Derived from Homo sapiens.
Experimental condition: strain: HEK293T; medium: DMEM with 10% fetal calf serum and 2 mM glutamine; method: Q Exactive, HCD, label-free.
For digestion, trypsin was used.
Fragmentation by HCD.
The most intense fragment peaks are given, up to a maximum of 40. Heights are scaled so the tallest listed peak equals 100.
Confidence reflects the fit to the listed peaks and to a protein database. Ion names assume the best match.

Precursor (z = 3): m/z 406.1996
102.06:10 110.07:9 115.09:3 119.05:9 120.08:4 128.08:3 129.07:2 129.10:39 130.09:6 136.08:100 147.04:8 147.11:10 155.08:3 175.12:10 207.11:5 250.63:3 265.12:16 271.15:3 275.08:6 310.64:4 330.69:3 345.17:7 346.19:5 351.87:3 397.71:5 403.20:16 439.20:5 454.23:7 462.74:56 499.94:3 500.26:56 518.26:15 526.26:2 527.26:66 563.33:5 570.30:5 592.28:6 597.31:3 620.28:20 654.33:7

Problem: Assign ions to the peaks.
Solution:
175.12: y1 +R
403.20: y4 +GGN
500.26: y5 +P
250.63: y5^2
597.31: y6 +P
654.33: y7 +G
462.74: y9^2 +NR
527.26: y10^2 +E
620.28: b5
310.64: b5^2
271.15: y2-H2O
454.23: y9-NH3^2
518.26: y10-H2O^2
265.12: a2
592.28: a5
155.08: internal GP
102.06: imm(E)
136.08: imm(Y)

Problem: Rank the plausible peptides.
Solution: YENRGPPGGNR
Probability correct: 0.99
Next best: none

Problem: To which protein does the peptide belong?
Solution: Heterogeneous nuclear ribonucleoprotein U-like protein 1 (HNRNPUL1, Q9BUJ2), residues 629 to 639.

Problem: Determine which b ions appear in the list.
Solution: b5.

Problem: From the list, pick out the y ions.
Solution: y1, y4, y5, y6, y7, y9 and y10.

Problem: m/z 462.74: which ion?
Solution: At m/z 462.74: y9^2, corresponding to the last 9 residues (NRGPPGGNR), charge 2+.